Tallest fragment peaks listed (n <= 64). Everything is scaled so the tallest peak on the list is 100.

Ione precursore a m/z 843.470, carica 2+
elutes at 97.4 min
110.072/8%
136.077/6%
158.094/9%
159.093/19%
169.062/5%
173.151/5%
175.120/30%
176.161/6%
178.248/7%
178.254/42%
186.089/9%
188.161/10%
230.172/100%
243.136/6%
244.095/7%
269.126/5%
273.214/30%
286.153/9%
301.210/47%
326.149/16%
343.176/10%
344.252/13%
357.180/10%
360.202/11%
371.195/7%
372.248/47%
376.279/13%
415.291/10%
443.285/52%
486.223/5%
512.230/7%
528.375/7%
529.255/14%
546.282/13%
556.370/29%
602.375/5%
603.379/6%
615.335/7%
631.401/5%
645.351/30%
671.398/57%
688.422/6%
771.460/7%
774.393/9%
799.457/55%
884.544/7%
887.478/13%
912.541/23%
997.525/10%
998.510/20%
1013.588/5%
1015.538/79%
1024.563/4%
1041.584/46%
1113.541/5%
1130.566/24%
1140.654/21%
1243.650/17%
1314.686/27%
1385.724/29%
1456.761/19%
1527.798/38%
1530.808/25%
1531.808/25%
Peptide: [+229.1629]-AAAIDQLEVWGQR (secure, 99%)
Modified residues: a TMT 6/10/11-plex tag on the N-terminus | Monoisotopic mass: 1684.9100 Da | Share of listed intensity explained: 79% | Backbone bonds with an ion: 11 of 12 | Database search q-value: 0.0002 | Observed mass: 1684.925 Da
Peak identities: 158.094 y_1-NH3 | 159.093 imm. W | 175.120 y_1 | 186.089 internal GQ | 230.172 intact tag | 243.136 internal LE | 244.095 internal DQ | 273.214 a_1 | 286.153 y_2-NH3 | 301.210 b_1 | 343.176 y_3-NH3 | 344.252 a_2 | 357.180 internal IDQ | 360.202 y_3 | 371.195 internal QLE | 372.248 b_2 | 415.291 a_3 | 443.285 b_3 | 486.223 internal DQLE | 528.375 a_4 | 529.255 y_4-NH3 | 546.282 y_4 | 556.370 b_4 | 645.351 y_5 | 671.398 b_5 | 771.460 a_6 | 774.393 y_6 | 799.457 b_6 | 884.544 a_7 | 887.478 y_7 | 912.541 b_7 | 997.525 y_8-H2O | 998.510 y_8-NH3 | 1013.588 a_8 | 1015.538 y_8 | 1024.563 b_8-NH3 | 1041.584 b_8 | 1113.541 y_9-NH3 | 1130.566 y_9 | 1140.654 b_9 | 1243.650 y_10 | 1314.686 y_11 | 1385.724 y_12

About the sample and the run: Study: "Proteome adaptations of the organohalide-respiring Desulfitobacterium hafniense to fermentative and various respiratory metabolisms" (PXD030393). The sample originates from Desulfitobacterium hafniense DCB-2. Experimental condition: strain: DCB-2; material: cells; extract: OFF-Gel peptide fraction; fraction: 02. The protease used was trypsin. Note that the data were acquired on Orbitrap Fusion Lumos with HCD fragmentation.